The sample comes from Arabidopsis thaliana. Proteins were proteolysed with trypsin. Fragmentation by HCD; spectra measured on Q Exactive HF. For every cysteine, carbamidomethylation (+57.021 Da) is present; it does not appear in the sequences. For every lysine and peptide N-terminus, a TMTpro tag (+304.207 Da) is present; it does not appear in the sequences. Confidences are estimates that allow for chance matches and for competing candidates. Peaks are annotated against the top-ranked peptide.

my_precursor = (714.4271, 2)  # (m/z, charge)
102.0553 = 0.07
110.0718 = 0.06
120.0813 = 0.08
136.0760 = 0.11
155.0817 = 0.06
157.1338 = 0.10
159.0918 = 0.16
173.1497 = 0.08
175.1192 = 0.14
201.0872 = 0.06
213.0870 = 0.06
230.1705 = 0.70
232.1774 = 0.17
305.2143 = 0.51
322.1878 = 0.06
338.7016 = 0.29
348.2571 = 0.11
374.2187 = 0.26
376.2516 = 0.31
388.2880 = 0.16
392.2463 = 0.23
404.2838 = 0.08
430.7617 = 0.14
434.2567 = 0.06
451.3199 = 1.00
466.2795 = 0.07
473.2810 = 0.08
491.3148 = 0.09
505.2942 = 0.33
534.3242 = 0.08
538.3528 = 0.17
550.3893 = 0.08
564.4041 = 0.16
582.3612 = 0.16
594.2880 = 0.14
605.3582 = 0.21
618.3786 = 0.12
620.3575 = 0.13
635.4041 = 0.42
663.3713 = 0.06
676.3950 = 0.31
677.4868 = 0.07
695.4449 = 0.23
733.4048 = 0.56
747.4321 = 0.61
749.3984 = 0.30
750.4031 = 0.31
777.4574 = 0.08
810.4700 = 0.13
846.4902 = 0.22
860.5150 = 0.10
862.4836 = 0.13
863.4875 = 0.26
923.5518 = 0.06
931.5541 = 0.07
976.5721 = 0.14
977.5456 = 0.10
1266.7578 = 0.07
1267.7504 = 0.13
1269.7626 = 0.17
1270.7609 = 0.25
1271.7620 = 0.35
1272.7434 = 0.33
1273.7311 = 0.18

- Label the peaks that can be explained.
  y1+ = 451.3199; y2+ = 582.3612; y3+ = 695.4449; y4+ = 810.4700; y5+ = 923.5518; b1+ = 376.2516; b2+ = 505.2942; b3+ = 618.3786; b4+ = 733.4048; b5+ = 846.4902; a1+ = 348.2571; E immonium = 102.0553; whole tag = 305.2143

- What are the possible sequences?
  AEIDLMK
Confidence: firm
Probable second peptide in the scan: AASAAALAAENMEPSK/3 at m/z 714.06, with b3+ = 534.3242; y2+ = 538.3528; b4+ = 605.3582; y3+ = 635.4041; b5+ = 676.3950; b6+ = 747.4321; b7+ = 860.5150; b8+ = 931.5541